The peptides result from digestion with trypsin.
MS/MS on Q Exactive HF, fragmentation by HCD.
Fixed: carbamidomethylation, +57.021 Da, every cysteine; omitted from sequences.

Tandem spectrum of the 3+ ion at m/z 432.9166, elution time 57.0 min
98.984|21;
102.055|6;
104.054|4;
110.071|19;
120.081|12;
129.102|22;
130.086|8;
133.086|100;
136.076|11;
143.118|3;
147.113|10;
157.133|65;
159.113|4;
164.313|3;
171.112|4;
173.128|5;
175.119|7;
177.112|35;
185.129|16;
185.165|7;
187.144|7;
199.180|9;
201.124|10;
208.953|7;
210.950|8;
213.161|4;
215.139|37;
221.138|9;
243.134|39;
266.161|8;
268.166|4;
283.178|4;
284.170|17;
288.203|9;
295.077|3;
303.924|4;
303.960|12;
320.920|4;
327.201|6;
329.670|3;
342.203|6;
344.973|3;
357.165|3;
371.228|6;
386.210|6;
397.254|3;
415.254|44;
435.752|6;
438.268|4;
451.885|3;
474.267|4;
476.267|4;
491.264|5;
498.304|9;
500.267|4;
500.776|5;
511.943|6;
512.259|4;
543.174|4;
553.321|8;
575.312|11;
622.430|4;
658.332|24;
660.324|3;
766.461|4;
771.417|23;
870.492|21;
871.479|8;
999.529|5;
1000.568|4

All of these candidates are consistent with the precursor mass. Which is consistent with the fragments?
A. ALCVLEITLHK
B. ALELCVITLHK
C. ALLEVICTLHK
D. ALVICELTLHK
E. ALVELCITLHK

ALLEVICTLHK, listed as C.

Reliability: almost certain, 99%
Peak annotations: imm(E) at 102.055, imm(H) at 110.071, y1-18 at 129.102, y1-17 at 130.086, y1 at 147.113, a2 at 157.133, b2 at 185.129, y2-18 at 266.161, y2 at 284.170, y5^2 at 329.670, int LEV at 342.203, y6^2 at 386.210, y3 at 397.254, y7^2 at 435.752, y8-18^2 at 491.264, y4 at 498.304, y8^2 at 500.267, y5 at 658.332, y6 at 771.417, y7 at 870.492, y8 at 999.529